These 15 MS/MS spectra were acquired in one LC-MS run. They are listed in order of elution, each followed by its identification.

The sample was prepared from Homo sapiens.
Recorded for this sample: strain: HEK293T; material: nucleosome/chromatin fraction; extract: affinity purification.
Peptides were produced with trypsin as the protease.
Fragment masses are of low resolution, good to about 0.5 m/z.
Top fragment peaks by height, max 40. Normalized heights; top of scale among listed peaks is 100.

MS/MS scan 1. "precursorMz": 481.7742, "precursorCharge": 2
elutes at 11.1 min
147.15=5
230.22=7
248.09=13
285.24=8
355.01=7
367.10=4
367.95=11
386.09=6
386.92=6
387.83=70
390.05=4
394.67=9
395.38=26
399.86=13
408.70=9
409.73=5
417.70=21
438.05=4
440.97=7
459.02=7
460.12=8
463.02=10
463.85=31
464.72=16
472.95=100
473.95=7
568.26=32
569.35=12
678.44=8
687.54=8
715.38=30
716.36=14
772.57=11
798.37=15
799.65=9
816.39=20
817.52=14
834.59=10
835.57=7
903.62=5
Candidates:
#1 RKGPEFTK - 95%
Formula: C43H71N13O12
Calculated monoisotopic mass: 961.5345 Da
Intensity explained: 49%
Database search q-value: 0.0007
Source protein: Regulation of nuclear pre-mRNA domain-containing protein 1A (RPRD1A, Q96P16)
Location: 72-79
Taxon: Homo sapiens
Measured neutral mass: 961.534 Da
Residues whose order the peaks leave open: R1-K2, G3-E5
Explained peaks:
147.15 → y1
230.22 → y2-H2O
248.09 → y2
285.24 → b2
395.38 → y3
408.70 → b7^2
472.95 → precursor-H2O^2
568.26 → b5
569.35 → b5 13C
678.44 → y6
715.38 → b6
716.36 → b6 13C
798.37 → b7-H2O
816.39 → b7

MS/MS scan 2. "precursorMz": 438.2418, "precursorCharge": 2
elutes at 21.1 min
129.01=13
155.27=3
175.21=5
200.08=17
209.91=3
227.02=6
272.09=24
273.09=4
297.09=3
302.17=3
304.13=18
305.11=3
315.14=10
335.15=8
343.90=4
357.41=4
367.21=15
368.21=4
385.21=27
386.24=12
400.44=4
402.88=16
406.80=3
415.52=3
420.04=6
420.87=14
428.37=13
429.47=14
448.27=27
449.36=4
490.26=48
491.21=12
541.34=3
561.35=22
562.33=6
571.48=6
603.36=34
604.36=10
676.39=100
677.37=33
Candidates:
#1 AKDILC[+57.0215]R - 99%
Formula: C36H66N12O11S
Calculated monoisotopic mass: 874.4695 Da
Intensity explained: 50%
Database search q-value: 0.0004
Source protein: DNA-directed RNA polymerase II subunit RPB1 (POLR2A, P24928)
Location: 1154-1160
Taxon: Homo sapiens
Measured neutral mass: 874.469 Da
Residues whose order the peaks leave open: none
Explained peaks:
175.21 → y1
200.08 → b2
297.09 → b3-H2O
315.14 → b3
335.15 → y2
402.88 → y6^2
428.37 → b4
429.47 → precursor-H2O^2
448.27 → y3
449.36 → y3 13C
541.34 → b5
561.35 → y4
562.33 → y4 13C
676.39 → y5
677.37 → y5 13C

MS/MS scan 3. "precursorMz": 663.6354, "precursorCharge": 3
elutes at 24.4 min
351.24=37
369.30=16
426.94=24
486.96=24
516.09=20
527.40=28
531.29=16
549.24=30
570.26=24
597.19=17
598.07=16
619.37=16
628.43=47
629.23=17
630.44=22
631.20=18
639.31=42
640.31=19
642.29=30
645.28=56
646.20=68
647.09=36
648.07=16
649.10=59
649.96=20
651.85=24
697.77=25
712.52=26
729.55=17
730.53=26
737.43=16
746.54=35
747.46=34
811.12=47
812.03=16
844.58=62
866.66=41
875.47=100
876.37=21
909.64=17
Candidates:
#1 [-17.0265]-QKEEVDSMSKDTTSQHR - 99%
Formula: C79H129N25O33S
Calculated monoisotopic mass: 1987.8905 Da
Intensity explained: 39%
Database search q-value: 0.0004
Source protein: PHD finger protein 3 (PHF3, Q92576)
Location: 1094-1110
Taxon: Homo sapiens
Measured neutral mass: 1987.884 Da
Residues whose order the peaks leave open: Q1-K2, V5-D6, S7-S9, S14-R17
Explained peaks:
369.30 → b3
426.94 → y11^3
486.96 → y8^2
527.40 → y4
628.43 → y5
629.23 → y5 13C
639.31 → y11^2
712.52 → b6
729.55 → y6
746.54 → y13^2
811.12 → y14^2
844.58 → y7
875.47 → y15^2

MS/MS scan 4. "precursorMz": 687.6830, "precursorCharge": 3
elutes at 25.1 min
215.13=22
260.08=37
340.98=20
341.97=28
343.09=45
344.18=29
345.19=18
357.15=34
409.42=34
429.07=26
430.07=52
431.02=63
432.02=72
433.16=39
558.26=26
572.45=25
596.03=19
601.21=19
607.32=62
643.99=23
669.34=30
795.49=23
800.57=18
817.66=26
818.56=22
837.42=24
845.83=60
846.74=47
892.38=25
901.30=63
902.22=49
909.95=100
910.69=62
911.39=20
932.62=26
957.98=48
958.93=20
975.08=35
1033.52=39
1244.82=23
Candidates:
#1 IEKTDNVEVTDGENKEIK - 99%
Formula: C86H145N23O35
Calculated monoisotopic mass: 2060.0273 Da
Intensity explained: 44%
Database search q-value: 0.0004
Source protein: PHD finger protein 3 (PHF3, Q92576)
Location: 1507-1524
Taxon: Homo sapiens
Measured neutral mass: 2060.027 Da
Residues whose order the peaks leave open: I1-E2, D5-V7, E8-V9, G12-E16
Explained peaks:
215.13 → a2
260.08 → y2
343.09 → a3
409.42 → y7^2
607.32 → y16^3
795.49 → y14^2
800.57 → b7
817.66 → y7
845.83 → y15^2
901.30 → b16^2 or y16-H2O^2
909.95 → y16^2
911.39 → b8-H2O
932.62 → y8
957.98 → b17^2
1033.52 → y9
1244.82 → b11

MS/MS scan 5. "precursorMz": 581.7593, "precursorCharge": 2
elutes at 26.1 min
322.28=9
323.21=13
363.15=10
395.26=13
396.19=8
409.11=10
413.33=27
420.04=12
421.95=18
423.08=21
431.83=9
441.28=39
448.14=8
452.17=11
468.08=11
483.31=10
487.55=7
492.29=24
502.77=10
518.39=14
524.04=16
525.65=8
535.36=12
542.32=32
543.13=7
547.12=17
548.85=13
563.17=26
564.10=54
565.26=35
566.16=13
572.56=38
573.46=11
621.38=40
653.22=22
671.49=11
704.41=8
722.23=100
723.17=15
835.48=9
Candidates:
#1 [-17.0265]-QDTITEESEK - 99%
Formula: C47H75N11O23
Calculated monoisotopic mass: 1161.5037 Da
Intensity explained: 47%
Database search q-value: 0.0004
Source protein: Pre-mRNA cleavage complex 2 protein Pcf11 (PCF11, O94913)
Location: 457-466
Taxon: Homo sapiens
Measured neutral mass: 1161.504 Da
Residues whose order the peaks leave open: Q1-T3, S8-K10
Explained peaks:
363.15 → y3
413.33 → a4
441.28 → b4
492.29 → y4
542.32 → b5
543.13 → b5 13C
572.56 → precursor-H2O^2
621.38 → y5
671.49 → b6
704.41 → y6-H2O
722.23 → y6
723.17 → y6 13C
835.48 → y7

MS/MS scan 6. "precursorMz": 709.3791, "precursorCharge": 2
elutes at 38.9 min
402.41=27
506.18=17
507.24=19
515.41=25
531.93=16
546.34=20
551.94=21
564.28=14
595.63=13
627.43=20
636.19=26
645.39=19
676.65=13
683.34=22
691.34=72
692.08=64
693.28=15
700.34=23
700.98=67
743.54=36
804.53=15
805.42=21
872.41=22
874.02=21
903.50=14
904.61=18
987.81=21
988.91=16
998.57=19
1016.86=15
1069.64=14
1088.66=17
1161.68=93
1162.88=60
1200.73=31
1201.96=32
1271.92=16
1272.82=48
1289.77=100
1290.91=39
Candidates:
#1 KQSSDEEVIALAK - 99%
Formula: C60H104N16O23
Calculated monoisotopic mass: 1416.7460 Da
Intensity explained: 40%
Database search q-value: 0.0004
Source protein: Transcription elongation factor A protein 2 (TCEA2, Q15560)
Location: 58-70
Taxon: Homo sapiens
Measured neutral mass: 1416.744 Da
Residues whose order the peaks leave open: S3-D5, A10-L11, A12-K13
Explained peaks:
402.41 → y4
515.41 → y5
546.34 → b5
645.39 → y12^2
700.34 → precursor-H2O^2
743.54 → y7
804.53 → b7
903.50 → b8
998.57 → b9-H2O
1069.64 → b10-H2O
1161.68 → y11
1200.73 → b11
1289.77 → y12
1290.91 → y12 13C

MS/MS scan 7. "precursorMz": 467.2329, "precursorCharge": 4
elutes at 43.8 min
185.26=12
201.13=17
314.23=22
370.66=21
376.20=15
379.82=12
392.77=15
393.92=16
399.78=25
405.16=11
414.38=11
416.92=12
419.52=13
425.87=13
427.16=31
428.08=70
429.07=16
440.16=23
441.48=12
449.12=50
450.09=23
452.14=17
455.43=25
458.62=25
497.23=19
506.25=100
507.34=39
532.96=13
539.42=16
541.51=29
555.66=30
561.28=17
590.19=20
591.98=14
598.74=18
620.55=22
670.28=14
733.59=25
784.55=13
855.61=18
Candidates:
#1 ALQDLENAASGDAAVHQR - 99%
Formula: C76H124N26O29
Calculated monoisotopic mass: 1864.9028 Da
Intensity explained: 33%
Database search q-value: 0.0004
Source protein: Regulation of nuclear pre-mRNA domain-containing protein 1A (RPRD1A, Q96P16)
Location: 169-186
Taxon: Homo sapiens
Measured neutral mass: 1864.902 Da
Residues whose order the peaks leave open: A1-L2, Q3-L5, A9-S10, G11-A14, H16-R18
Explained peaks:
185.26 → b2
399.78 → y12^3
427.16 → y8^2
440.16 → y3
506.25 → y10^2
539.42 → y4
541.51 → b5
598.74 → y12^2
670.28 → b6
784.55 → b7
855.61 → b8

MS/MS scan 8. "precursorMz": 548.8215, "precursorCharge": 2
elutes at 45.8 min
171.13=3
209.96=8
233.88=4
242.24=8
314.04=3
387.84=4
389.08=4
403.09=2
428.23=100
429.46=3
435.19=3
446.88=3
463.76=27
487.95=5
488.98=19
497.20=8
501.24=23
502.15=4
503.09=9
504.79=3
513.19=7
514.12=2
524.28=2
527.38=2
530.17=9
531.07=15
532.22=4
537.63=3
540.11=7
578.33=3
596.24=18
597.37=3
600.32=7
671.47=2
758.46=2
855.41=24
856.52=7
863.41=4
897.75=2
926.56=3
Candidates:
#1 GLAPSAVPGLSK - 99%
Formula: C49H85N13O15
Calculated monoisotopic mass: 1095.6288 Da
Intensity explained: 66%
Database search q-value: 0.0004
Source protein: RNA exonuclease 1 homolog (REXO1, Q8N1G1)
Location: 873-884
Taxon: Homo sapiens
Measured neutral mass: 1095.628 Da
Residues whose order the peaks leave open: G1-L2, P8-L10, S11-K12
Explained peaks:
171.13 → b2
242.24 → b3
428.23 → y9^2
463.76 → y10^2
497.20 → b6
501.24 → y5
502.15 → y5 13C
578.33 → b7-H2O
596.24 → b7
597.37 → b7 13C
600.32 → y6
671.47 → y7
758.46 → y8
855.41 → y9
856.52 → y9 13C
863.41 → b10
926.56 → y10

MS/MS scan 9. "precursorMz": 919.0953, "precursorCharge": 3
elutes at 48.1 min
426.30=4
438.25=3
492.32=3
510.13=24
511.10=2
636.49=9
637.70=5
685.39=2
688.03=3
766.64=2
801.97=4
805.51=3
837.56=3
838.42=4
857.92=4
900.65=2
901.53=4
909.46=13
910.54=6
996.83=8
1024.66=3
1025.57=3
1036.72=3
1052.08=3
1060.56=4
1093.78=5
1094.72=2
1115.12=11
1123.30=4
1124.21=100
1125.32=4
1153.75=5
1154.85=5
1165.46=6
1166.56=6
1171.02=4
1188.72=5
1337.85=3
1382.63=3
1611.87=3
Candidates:
#1 GGEHEPPSRPC[+57.0215]GLLDEDGSEPLPGPR - 90%
Formula: C115H179N35O42S
Calculated monoisotopic mass: 2754.2668 Da
Intensity explained: 28%
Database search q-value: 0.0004
Source protein: ATP-dependent DNA helicase Q5 (RECQL5, O94762)
Location: 688-713
Taxon: Homo sapiens
Measured neutral mass: 2754.264 Da
Residues whose order the peaks leave open: G1-E5, P6-L13, L14-D15, G18-E20, P21-L22, P23-R26
Explained peaks:
426.30 → y4
492.32 → b5-H2O
510.13 → b5
511.10 → b5 13C
636.49 → y6
688.03 → b13^2
801.97 → b15^2
909.46 → y9
910.54 → y9 13C
1024.66 → y10
1060.56 → b20^2
1153.75 → y11

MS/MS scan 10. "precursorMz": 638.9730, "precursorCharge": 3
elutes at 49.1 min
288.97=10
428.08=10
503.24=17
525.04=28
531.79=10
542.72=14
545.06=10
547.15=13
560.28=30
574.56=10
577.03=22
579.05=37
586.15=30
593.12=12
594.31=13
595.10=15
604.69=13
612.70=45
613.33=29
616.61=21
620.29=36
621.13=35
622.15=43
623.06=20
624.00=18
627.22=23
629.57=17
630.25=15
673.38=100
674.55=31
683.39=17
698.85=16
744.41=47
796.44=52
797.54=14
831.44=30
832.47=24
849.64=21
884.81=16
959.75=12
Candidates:
#1 RDM[+15.9949]YTIC[+57.0215]QSAGLDGLAK - 99%
Formula: C79H131N23O28S2
Calculated monoisotopic mass: 1913.8975 Da
Intensity explained: 47%
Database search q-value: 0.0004
Source protein: Transcription elongation factor SPT6 (SUPT6H, Q7KZ85)
Location: 521-537
Taxon: Homo sapiens
Measured neutral mass: 1913.897 Da
Residues whose order the peaks leave open: R1-T5, C7-Q8, G11-L12, D13-L15
Explained peaks:
503.24 → y5
542.72 → b8^2
560.28 → y11^2
586.15 → b9^2
622.15 → b10^2
673.38 → y7
674.55 → y7 13C
683.39 → b5
744.41 → y8
796.44 → b6
797.54 → b6 13C
831.44 → y9
849.64 → b15^2
884.81 → b16^2

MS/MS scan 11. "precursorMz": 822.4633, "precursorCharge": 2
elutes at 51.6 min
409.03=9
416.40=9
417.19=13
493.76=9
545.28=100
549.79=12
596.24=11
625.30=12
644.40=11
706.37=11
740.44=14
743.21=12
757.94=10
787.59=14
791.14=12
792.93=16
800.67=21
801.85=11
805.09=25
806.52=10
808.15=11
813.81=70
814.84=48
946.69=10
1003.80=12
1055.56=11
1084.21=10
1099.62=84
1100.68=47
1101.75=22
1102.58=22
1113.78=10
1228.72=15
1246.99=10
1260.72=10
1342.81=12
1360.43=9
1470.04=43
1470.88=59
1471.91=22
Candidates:
#1 RVQFGVLSPDELKR - 90%
Formula: C73H122N22O21
Calculated monoisotopic mass: 1642.9155 Da
Intensity explained: 59%
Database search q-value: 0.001
Source protein: DNA-directed RNA polymerase II subunit RPB1 (POLR2A, P24928)
Location: 20-33
Taxon: Homo sapiens
Measured neutral mass: 1642.912 Da
Residues whose order the peaks leave open: R1-Q3, G5-L7, S8-D10, L12-K13
Explained peaks:
416.40 → y3
545.28 → y4
740.44 → y6-NH3
800.67 → b7
801.85 → b7 13C
813.81 → precursor-H2O^2
1099.62 → b10
1100.68 → b10 13C
1113.78 → y10
1228.72 → b11
1260.72 → y11
1470.04 → b13
1470.88 → y13-NH3
1471.91 → y13-NH3 13C

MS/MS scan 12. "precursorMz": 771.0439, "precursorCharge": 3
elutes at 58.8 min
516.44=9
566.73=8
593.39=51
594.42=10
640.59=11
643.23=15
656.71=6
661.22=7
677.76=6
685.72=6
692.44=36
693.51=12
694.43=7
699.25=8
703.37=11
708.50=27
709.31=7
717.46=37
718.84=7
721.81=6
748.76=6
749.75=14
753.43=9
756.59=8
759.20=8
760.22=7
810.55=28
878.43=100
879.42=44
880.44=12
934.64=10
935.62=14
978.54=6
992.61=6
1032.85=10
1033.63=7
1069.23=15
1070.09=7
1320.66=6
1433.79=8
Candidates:
#1 SC[+57.0215]LENSSRPTSTIWVSM[+15.9949]LAR - 99%
Formula: C96H159N29O33S2
Calculated monoisotopic mass: 2310.1097 Da
Intensity explained: 68%
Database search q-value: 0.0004
Source protein: DNA-directed RNA polymerase II subunit RPB2 (POLR2B, P30876)
Location: 223-242
Taxon: Homo sapiens
Measured neutral mass: 2310.110 Da
Residues whose order the peaks leave open: S1-C2, L3-R8, S11-T12, S16-A19
Explained peaks:
516.44 → b9^2
566.73 → b10^2
593.39 → y5
594.42 → y5 13C
661.22 → b12^2
692.44 → y6
693.51 → y6 13C
708.50 → b13-H2O^2
717.46 → b13^2
810.55 → b14^2
878.43 → y7
879.42 → y7 13C
934.64 → b8
1032.85 → y18^2
1069.23 → b19^2
1320.66 → b12
1433.79 → b13

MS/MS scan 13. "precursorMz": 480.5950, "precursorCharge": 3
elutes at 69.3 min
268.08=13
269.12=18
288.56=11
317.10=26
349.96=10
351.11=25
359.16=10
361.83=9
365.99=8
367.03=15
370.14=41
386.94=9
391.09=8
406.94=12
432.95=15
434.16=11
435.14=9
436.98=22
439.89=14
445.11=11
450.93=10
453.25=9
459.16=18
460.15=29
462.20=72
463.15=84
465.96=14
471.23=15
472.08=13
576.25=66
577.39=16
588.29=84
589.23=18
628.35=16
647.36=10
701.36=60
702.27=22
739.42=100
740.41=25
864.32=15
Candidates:
#1 ALQQFLYVQMAK - 90%
Formula: C67H106N16O17S
Calculated monoisotopic mass: 1438.7643 Da
Intensity explained: 55%
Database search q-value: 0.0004
Source protein: Transcription elongation factor SPT6 (SUPT6H, Q7KZ85)
Location: 716-727
Taxon: Homo sapiens
Measured neutral mass: 1438.763 Da
Residues whose order the peaks leave open: A1-L2, Q3-F5, V8-A11
Explained peaks:
351.11 → b6^2
370.14 → y6^2
432.95 → b7^2
459.16 → y4-H2O
460.15 → y4-NH3
576.25 → y5
577.39 → y5 13C
588.29 → b5
589.23 → b5 13C
628.35 → y10^2
647.36 → b11^2
701.36 → b6
702.27 → b6 13C
739.42 → y6
740.41 → y6 13C

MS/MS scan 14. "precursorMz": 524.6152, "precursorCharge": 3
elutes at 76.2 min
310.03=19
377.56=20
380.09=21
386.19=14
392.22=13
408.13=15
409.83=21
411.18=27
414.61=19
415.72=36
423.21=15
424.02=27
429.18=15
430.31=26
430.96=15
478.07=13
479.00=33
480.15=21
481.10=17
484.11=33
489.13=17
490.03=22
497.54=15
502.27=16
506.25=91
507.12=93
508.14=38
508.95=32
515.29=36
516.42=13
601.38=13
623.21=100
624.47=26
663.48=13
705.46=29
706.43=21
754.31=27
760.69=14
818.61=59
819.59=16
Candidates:
#1 LPPVLANLMGSM[+15.9949]GAGK - 90%
Formula: C68H118N18O20S2
Calculated monoisotopic mass: 1570.8211 Da
Intensity explained: 29%
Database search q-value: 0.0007
Source protein: Serine/threonine-protein phosphatase 1 regulatory subunit 10 (PPP1R10, Q96QC0)
Location: 554-569
Taxon: Homo sapiens
Measured neutral mass: 1570.824 Da
Residues whose order the peaks leave open: L1-N7, G10-S11, M12-K16
Explained peaks:
377.56 → y8^2
409.83 → b8^2
479.00 → y5
502.27 → b5-H2O
623.21 → y7
705.46 → b7
754.31 → y8
818.61 → b8
819.59 → b8 13C

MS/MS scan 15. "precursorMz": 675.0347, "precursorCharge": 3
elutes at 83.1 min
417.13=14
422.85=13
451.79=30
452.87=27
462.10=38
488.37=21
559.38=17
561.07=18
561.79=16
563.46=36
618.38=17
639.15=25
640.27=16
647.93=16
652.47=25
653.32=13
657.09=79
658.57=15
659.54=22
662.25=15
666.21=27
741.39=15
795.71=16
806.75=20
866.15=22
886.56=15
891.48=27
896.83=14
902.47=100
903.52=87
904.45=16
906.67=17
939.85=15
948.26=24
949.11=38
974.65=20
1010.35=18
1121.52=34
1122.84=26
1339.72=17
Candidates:
#1 KGPEFTKDFAPVIVEAFK - 90%
Formula: C97H147N21O26
Calculated monoisotopic mass: 2022.0826 Da
Intensity explained: 27%
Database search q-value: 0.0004
Source protein: Regulation of nuclear pre-mRNA domain-containing protein 1A (RPRD1A, Q96P16)
Location: 73-90
Taxon: Homo sapiens
Measured neutral mass: 2022.082 Da
Residues whose order the peaks leave open: G2-E4, T6-K7, F9-A10, P11-V12, I13-K18
Explained peaks:
451.79 → y8^2
559.38 → b5
561.07 → y10^2
618.38 → y11^2
659.54 → b12^2
806.75 → y14^2
902.47 → y8
948.26 → y17^2
1121.52 → b10